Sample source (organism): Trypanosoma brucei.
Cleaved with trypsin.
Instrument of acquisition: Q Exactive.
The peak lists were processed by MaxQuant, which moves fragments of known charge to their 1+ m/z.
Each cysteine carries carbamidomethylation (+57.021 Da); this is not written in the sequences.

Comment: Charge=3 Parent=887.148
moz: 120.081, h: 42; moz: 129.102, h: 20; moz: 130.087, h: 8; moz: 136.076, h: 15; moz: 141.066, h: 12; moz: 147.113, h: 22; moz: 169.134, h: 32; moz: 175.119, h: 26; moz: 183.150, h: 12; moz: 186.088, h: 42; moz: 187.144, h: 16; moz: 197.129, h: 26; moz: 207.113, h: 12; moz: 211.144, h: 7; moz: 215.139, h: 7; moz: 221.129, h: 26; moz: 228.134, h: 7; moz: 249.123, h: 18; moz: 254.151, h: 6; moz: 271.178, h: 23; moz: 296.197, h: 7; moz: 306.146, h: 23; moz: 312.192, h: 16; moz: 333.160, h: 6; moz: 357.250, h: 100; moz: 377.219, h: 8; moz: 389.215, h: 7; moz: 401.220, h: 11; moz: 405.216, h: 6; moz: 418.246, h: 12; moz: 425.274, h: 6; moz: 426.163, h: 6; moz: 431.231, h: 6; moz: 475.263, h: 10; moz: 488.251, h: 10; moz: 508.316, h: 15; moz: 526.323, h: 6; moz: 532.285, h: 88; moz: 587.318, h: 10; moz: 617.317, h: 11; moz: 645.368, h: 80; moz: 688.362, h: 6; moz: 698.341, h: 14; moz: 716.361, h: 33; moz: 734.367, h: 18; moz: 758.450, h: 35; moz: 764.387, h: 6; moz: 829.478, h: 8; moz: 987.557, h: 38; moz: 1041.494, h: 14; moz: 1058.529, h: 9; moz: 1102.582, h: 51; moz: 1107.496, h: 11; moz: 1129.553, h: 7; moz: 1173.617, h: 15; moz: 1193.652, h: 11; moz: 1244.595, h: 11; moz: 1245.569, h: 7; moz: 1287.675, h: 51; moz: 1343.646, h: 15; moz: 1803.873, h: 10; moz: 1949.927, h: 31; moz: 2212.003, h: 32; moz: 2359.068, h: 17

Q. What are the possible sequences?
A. TFGVESIPTLITINADTGAIIGTQAR [0.99]

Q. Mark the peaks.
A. F immonium at 120.081; y1 at 175.119; int. IP-28 at 183.150; int. NA at 186.088; int. TL-28 at 187.144; int. TL-18 at 197.129; int. IP at 211.144; int. TL at 215.139; a2 at 221.129; int. IN at 228.134; b2 at 249.123; b3 at 306.146; int. IPT at 312.192; a4 at 377.219; b4 at 405.216; int. IPTL at 425.274; y4 at 475.263; int. PTLIT at 526.323; y5 at 532.285; y12^2 at 587.318; y6 at 645.368; b7-18 at 716.361; b7 at 734.367; y7 at 758.450; y8 at 829.478; y10 at 987.557; y11 at 1102.582; y12 at 1173.617; y13 at 1287.675

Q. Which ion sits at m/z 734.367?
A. m/z 734.367: b7, the first 7 residues (TFGVESI), charge 1+.

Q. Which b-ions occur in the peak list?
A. b2, b3, b4 and b7.

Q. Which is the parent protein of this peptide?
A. Tryparedoxin (O77404), residues 103 to 128.

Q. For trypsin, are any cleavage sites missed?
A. The peptide contains none.